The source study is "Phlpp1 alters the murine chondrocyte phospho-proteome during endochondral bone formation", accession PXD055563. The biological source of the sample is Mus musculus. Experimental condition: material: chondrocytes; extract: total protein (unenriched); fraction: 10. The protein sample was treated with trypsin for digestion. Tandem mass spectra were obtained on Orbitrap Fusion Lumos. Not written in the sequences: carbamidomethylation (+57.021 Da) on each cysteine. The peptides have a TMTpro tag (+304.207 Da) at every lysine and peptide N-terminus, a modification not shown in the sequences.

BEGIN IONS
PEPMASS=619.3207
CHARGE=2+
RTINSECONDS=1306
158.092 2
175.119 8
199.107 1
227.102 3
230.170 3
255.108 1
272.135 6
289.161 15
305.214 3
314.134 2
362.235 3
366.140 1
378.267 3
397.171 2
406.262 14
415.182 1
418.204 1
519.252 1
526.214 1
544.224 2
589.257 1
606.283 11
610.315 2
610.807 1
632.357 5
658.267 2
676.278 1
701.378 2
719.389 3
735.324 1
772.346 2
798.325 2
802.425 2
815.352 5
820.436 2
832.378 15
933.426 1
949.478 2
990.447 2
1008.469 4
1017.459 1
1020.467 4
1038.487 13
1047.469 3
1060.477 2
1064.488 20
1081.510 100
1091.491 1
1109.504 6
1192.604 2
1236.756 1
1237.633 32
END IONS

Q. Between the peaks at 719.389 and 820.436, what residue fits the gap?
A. Between the peaks lies a gap of 101.047, matching threonine (T), for which the residue mass is 101.048.

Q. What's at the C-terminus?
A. The residue is arginine (R).

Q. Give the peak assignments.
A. y1+ at 175.119 | y2+ at 289.161 | y3+ at 418.204 | y4+ at 519.252 | y5+ at 606.283 | y6+ at 735.324 | y7+ at 832.378 | b1+ at 406.262 | b3+ at 632.357 | b4+ at 719.389 | b5+ at 820.436 | b6+ at 949.478 | y1-NH3+ at 158.092 | y2-NH3+ at 272.135 | y5-NH3+ at 589.257 | y7-NH3+ at 815.352 | b4-H2O+ at 701.378 | b5-H2O+ at 802.425 | a1+ at 378.267 | prec-H2O++ at 610.315 | prec-NH3++ at 610.807 | prec+ at 1237.633 | int PES at 314.134 | int PEST at 415.182 | int PESTE at 544.224 | int PESTEN at 658.267 | whole tag at 305.214

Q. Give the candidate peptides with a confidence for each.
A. TPESTENR, 99%

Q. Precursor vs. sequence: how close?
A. theoretical_mz=619.3208; error=-0.2 ppm.

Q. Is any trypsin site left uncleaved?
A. No.

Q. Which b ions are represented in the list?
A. b1, b3, b4, b5 and b6.

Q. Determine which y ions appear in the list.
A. y1, y2, y3, y4, y5, y6 and y7.